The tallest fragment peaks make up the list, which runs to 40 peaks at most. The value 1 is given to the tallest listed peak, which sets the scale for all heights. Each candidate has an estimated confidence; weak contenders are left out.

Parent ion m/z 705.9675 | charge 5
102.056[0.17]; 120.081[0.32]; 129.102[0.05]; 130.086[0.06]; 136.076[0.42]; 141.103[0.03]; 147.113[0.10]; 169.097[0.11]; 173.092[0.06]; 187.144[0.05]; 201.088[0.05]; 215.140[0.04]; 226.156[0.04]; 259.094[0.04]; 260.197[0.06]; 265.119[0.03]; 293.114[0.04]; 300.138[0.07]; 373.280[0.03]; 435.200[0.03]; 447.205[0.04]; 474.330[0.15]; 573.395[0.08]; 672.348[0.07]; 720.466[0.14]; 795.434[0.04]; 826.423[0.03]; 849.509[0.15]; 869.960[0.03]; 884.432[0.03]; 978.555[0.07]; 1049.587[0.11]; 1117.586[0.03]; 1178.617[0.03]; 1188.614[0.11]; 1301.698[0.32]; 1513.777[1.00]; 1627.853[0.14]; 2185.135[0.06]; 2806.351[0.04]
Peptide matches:
1. YRDGRLENIAIPDPKPAMFYEAEEFVTLIK, probability 0.99
Theoretical neutral mass: 3524.8014 Da | Precursor mass error: -0.1 ppm | Share of listed intensity explained: 94% | Bond coverage: 17 of 29 | Protein: scyllo-inositol 2-dehydrogenase (NADP(+)) IolU (iolU, O05265) | Residues: 262-291 | Organism: Bacillus subtilis | Neutral mass: 3524.801 Da | Order not shown by the fragments: Y1-D3, G4-I9, P12-D13, P14-K15, P16-F19
Peak assignments:
102.056 E immonium
120.081 F immonium
129.102 y1-H2O
130.086 y1-NH3
136.076 Y immonium
141.103 internal PA-CO
147.113 y1
169.097 internal PA
173.092 internal EA-CO
187.144 y3²⁺
201.088 internal EA
215.140 internal TL
226.156 internal PK
259.094 internal EE
260.197 y2
265.119 internal YE-CO
293.114 internal YE
300.138 internal PAM
373.280 y3
435.200 b3
447.205 internal PAMF
474.330 y4
573.395 y5
720.466 y6
826.423 b21³⁺
849.509 y7
869.960 b15²⁺
978.555 y8
1049.587 y9
1117.586 b9
1178.617 y10
1188.614 b10
1301.698 b11
1513.777 b13
2185.135 b19
2806.351 b24

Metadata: The biological material was derived from Bacillus subtilis subsp. subtilis str. 168. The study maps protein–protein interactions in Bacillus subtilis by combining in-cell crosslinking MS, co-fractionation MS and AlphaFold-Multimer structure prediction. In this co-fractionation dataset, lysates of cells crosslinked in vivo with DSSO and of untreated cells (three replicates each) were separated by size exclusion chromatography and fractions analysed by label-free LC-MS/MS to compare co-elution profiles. The sample: strain: 168. enzyme=trypsin. Spectra were acquired on Q Exactive.